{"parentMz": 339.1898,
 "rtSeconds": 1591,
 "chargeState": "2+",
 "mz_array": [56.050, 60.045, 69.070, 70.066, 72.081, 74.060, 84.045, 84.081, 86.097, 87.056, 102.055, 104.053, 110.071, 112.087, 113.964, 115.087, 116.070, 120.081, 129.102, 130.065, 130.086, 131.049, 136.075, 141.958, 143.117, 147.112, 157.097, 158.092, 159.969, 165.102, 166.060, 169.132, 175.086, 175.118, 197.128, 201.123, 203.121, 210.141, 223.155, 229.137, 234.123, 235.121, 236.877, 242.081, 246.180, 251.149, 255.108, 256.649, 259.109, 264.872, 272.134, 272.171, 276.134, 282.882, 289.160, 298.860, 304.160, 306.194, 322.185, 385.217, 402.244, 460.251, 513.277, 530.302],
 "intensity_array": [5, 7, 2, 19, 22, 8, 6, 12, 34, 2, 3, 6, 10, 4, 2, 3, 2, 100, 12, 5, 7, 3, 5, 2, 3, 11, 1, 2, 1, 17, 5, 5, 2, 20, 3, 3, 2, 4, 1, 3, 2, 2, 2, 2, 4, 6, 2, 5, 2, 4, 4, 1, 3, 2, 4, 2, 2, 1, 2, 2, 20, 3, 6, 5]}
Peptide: FAGGGLR [75%]
Observed mass: 676.365 Da
Interpreted peaks: 175.118 (y1 +R); 402.244 (y4 +GGL); 530.302 (y6 +AG); 276.134 (b3 +FAG); 158.092 (y1-NH3); 385.217 (y4-NH3); 513.277 (y6-NH3); 86.097 (imm(L/I)); 112.087 (imm(R-NH3)); 120.081 (imm(F))

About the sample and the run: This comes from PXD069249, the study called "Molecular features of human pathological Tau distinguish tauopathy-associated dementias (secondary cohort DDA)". The sample was obtained from Homo sapiens. Proteins were digested with trypsin. Instrument used: Q Exactive HF. Fragmentation used: HCD.